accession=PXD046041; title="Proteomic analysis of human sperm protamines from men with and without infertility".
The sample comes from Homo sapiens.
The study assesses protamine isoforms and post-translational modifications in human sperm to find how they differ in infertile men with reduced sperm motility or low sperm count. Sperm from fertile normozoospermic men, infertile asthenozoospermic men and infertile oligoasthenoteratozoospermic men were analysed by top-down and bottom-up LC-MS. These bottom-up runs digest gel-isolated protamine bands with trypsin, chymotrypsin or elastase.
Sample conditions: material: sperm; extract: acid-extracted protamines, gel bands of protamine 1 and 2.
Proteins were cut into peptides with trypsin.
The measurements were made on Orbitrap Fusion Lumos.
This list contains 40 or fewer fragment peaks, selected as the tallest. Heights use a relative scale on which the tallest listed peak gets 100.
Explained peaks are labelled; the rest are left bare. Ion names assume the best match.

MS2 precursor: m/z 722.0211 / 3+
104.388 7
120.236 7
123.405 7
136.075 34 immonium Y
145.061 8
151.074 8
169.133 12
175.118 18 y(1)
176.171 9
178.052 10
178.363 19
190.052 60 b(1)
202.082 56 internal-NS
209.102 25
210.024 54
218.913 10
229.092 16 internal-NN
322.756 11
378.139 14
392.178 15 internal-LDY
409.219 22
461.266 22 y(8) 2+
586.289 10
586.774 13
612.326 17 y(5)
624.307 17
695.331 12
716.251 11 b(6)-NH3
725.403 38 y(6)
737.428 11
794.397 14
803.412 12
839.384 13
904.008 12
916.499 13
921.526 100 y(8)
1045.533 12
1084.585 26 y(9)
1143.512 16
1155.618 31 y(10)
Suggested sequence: (ac)-M(ox)NNSLDYLAYPVIVSNHR
Confidence in the match: probable, 90%
PTMs: acetylation on the N-terminus and oxidation on M1
Precursor error: -0.2 ppm
Explained intensity: 54%
Cleavages seen: 7 of 17
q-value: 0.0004
From protein: Sperm axonemal maintenance protein CFAP97D1 (CFAP97D1, B2RV13)
Position in protein: 1-18
Measured neutral mass: 2163.041 Da
Order not shown by the fragments: N2-L8, P11-V12, V14-H17